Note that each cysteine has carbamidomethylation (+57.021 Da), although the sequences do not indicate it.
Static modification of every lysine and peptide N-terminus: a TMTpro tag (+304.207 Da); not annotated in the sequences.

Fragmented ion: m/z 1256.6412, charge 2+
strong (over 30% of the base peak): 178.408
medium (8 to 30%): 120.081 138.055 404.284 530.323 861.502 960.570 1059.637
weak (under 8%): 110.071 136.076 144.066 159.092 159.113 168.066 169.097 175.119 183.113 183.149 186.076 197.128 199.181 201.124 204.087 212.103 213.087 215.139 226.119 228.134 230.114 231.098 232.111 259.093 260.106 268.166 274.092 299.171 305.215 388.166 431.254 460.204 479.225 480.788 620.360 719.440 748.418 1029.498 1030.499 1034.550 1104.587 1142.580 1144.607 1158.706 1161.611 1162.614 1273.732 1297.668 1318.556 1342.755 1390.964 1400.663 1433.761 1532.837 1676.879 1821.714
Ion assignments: b1 = 404.284, b3 = 620.360, b5 = 748.418, b6 = 861.502, b7 = 960.570, b8 = 1059.637, b9 = 1158.706, b10 = 1273.732, b11 = 1433.761, b12 = 1532.837, b14 = 1676.879, y2-H2O = 231.098, y4-H2O = 460.204, internal-CVQ = 388.166, whole tag = 305.215
Interpretation: VTDGALVVVDCVSGVCVQTET - strong
Modified residues: only the fixed ones | Calculated monoisotopic mass: 2511.2521 Da | Precursor mass error: +6.3 ppm | Backbone bonds with an ion: 11 of 20 | Specificity: one end was not made by the enzyme | Residues the ladder does not order: T2-D3, G4-A5, S13-G14, V15-T21

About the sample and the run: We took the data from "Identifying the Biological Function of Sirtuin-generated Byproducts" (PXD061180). Sampled organism(s): Homo sapiens. Sample details: strain: HCT116; material: cell lysate; extract: soluble fraction after 48-58 °C heat gradient; multiplexed treatments: water control, O-acetyl-ADP-ribose, ADP-ribose, nicotinamide, NAD, AMP (1 mM each). Proteins were digested with trypsin. These are HCD spectra acquired on Orbitrap Fusion Lumos.